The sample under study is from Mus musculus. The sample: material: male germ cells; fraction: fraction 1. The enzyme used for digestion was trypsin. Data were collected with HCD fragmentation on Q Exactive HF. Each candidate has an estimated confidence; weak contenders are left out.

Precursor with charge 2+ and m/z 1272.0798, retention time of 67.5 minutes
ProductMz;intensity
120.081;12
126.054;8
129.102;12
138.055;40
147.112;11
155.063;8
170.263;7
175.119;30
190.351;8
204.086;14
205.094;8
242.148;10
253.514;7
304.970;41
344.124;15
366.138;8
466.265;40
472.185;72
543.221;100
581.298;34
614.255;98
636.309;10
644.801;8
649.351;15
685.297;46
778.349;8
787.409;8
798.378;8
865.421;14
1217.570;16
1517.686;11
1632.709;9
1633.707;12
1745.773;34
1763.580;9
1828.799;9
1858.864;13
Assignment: C[Pyro-carbamidomethyl]SLQAAAILDANDSHQTDTSSQVK
Posterior probability: 70%
Precursor neutral mass: 2542.145 Da
Fragment ions: 543.221 -> b5 | 614.255 -> b6 | 472.185 -> b4 | 685.297 -> b7 | 1745.773 -> y16 | 1217.570 -> y11 | 344.124 -> b3 | 649.351 -> y6 | 865.421 -> y8 | 1858.864 -> y17 | 129.102 -> y1-H2O | 1633.707 -> y15 13C | 1517.686 -> y14 | 147.112 -> y1 | 242.148 -> int LQ | 1632.709 -> y15 | 798.378 -> b8